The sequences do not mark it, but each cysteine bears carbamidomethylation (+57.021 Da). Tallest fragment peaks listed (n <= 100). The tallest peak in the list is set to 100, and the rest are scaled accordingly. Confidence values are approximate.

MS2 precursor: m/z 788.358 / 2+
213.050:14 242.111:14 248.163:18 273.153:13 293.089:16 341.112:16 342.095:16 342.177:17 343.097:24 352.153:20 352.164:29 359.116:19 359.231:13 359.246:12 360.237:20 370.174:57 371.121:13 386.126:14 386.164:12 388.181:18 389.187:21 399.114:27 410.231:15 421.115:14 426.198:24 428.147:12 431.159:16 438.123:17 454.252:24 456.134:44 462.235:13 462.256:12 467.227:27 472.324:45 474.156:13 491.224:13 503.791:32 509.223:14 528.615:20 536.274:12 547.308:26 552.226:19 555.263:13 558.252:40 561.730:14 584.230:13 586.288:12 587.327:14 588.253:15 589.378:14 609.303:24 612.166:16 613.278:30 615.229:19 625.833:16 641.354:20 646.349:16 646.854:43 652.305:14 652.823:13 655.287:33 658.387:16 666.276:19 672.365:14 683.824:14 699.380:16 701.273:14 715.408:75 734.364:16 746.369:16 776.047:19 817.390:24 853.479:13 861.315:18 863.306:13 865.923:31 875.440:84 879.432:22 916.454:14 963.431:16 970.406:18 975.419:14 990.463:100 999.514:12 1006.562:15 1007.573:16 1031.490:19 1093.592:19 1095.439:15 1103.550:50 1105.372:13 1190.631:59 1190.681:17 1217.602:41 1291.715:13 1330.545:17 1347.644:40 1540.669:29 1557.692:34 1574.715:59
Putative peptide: DNEGGLDCGDALIAR
Match probability: 99%
PTMs: only the fixed ones; Molecular formula: C62H102N20O26S; Calculated monoisotopic mass: 1574.6995 Da; Share of listed intensity explained: 29%; Cleavages seen: 9 of 14; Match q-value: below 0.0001; Observed mass: 1574.701 Da; Stretches of unproven order: D1-E3, D10-A11, A14-R15
Ion assignments:
359.246	y3
472.324	y4
658.387	y6
715.408	y7
875.440	y8
990.463	y9
1103.550	y10
1217.602	y12
609.303	y12²⁺
359.116	b3
701.273	b7
861.315	b8
1330.545	b13
641.354	y6-NH3
213.050	b2-NH3
341.112	b3-H2O
342.095	b3-NH3
399.114	b4-NH3
456.134	b5-NH3

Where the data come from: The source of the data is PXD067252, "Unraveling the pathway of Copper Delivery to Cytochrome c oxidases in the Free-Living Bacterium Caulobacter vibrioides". Derived from Caulobacter vibrioides NA1000. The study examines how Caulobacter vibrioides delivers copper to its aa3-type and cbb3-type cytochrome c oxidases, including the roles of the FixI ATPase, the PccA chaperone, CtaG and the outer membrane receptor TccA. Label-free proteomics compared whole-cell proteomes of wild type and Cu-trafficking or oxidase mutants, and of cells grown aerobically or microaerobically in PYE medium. Conditions of this sample: strain: NA1000; material: whole cells. Proteins were proteolysed with trypsin. Mass spectrometer: timsTOF Pro.